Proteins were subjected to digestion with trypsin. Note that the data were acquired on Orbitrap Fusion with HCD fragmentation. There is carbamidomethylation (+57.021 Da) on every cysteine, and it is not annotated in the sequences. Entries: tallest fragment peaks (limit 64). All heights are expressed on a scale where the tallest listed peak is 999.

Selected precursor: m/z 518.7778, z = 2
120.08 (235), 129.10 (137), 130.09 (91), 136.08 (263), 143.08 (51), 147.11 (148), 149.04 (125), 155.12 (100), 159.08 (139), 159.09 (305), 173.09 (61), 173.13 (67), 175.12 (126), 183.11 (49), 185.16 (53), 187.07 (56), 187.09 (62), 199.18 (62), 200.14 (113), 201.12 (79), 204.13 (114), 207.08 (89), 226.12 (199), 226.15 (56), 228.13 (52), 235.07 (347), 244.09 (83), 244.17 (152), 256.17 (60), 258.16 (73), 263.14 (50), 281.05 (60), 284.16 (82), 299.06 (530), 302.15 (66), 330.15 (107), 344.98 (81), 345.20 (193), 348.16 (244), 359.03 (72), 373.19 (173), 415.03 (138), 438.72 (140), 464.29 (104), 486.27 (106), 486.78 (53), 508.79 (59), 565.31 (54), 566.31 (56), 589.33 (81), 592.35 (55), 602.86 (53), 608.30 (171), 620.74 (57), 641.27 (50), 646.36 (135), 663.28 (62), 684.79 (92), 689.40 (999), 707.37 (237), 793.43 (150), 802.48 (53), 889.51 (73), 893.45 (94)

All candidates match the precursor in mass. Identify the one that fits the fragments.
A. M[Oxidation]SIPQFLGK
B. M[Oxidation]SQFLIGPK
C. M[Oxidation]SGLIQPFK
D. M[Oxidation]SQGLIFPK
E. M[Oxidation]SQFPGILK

The answer is A. Number of matched b and y ions: 10 for A, 5 for B, 4 for C, 5 for D and 4 for E.

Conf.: almost certain
Marked peaks:
| m/z | ion |
|---|---|
| 120.08 | imm F |
| 129.10 | y1-H2O |
| 130.09 | y1-NH3 |
| 147.11 | y1 |
| 204.13 | y2 |
| 207.08 | a2 |
| 235.07 | b2 |
| 284.16 | b3-CH4SO |
| 330.15 | b3-H2O |
| 345.20 | y6²⁺ |
| 348.16 | b3 |
| 373.19 | internal-PQF |
| 464.29 | y4 |
| 486.27 | internal-IPQF |
| 486.78 | prec-CH4SO²⁺ |
| 592.35 | y5 |
| 689.40 | y6 |
| 802.48 | y7 |
| 889.51 | y8 |